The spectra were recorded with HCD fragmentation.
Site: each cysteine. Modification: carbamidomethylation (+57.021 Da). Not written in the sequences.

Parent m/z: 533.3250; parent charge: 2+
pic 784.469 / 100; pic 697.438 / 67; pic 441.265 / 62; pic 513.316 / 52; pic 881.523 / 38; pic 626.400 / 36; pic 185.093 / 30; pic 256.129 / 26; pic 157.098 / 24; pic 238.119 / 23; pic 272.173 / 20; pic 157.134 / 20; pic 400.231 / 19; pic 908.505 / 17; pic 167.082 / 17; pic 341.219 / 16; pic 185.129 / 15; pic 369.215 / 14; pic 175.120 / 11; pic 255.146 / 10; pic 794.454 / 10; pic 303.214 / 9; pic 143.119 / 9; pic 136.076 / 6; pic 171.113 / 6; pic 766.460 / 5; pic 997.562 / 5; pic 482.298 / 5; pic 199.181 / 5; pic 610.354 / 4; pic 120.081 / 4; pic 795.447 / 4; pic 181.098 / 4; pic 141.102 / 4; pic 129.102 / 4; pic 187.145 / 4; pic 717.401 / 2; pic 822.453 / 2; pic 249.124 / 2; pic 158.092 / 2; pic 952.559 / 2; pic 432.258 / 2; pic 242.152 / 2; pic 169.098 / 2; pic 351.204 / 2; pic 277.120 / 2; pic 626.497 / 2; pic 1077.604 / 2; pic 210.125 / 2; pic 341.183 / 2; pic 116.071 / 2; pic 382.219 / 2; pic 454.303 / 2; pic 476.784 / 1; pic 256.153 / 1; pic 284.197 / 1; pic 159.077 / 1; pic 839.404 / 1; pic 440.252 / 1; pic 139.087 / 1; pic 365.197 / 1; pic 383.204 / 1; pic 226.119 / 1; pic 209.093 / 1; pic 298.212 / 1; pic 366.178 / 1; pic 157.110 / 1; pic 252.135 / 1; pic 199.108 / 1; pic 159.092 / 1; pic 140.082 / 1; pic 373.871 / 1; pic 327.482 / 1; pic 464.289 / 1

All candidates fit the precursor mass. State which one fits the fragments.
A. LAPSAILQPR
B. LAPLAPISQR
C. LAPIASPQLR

Answer: A

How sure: secure
Fragment ions:
  141.102 AP-CO internal
  157.098 PS-CO internal
  157.110 y1-H2O
  157.134 a2
  158.092 y1-NH3
  159.077 SA internal
  167.082 PS-H2O internal
  169.098 AP internal
  175.120 y1
  185.093 PS internal
  185.129 b2
  226.119 QP internal
  238.119 APS-H2O internal
  242.152 LQ internal
  255.146 y2-NH3
  256.129 APS internal
  272.173 y2
  298.212 AIL internal
  341.219 a4
  351.204 b4-H2O
  369.215 b4
  382.219 y3-H2O
  383.204 y3-NH3
  400.231 y3
  432.258 y8-H2O^2
  440.252 b5
  441.265 y8^2
  476.784 y9^2
  482.298 PSAIL internal
  513.316 y4
  610.354 PSAILQ internal
  626.400 y5
  697.438 y6
  766.460 y7-H2O
  784.469 y7
  881.523 y8
  952.559 y9